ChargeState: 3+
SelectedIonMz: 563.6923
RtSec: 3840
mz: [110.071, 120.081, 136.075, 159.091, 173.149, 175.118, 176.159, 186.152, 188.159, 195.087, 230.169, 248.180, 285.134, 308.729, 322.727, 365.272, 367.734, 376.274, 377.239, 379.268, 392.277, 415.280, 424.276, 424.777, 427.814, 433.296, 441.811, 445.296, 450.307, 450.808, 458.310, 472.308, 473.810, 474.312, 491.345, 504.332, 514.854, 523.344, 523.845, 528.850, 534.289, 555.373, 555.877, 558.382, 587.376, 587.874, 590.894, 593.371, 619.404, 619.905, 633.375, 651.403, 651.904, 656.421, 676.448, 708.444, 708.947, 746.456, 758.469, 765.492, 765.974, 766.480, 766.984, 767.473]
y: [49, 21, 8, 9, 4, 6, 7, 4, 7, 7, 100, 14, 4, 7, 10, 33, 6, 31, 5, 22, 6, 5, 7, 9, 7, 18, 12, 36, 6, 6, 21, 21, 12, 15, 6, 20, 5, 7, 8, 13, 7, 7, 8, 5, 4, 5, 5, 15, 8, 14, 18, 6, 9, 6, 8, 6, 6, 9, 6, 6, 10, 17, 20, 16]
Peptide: (tmt)-K(tmt)GIWLEAGK(tmt)
Reliability: 99%
Modifications: a TMT 6/10/11-plex tag on the N-terminus, a TMT 6/10/11-plex tag on K1 and a TMT 6/10/11-plex tag on K9; Theoretical neutral mass: 1688.0594 Da
Fragment ions: 159.09 -> imm(W), 230.17 -> tag ion, 322.73 -> b2++, 376.27 -> y1, 379.27 -> b3++, 433.30 -> y2, 472.31 -> b4++, 504.33 -> y3, 528.85 -> b5++, 593.37 -> b6++, 633.38 -> y4, 746.46 -> y5

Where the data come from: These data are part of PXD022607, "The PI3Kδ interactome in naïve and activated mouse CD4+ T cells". The sample derives from Mus musculus. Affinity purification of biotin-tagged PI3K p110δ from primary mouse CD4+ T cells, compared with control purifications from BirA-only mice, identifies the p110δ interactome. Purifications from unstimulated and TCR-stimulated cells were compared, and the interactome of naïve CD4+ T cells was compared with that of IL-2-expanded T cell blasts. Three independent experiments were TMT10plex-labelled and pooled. Enzyme: trypsin. The spectra come from Q Exactive Plus, and fragmentation was by HCD.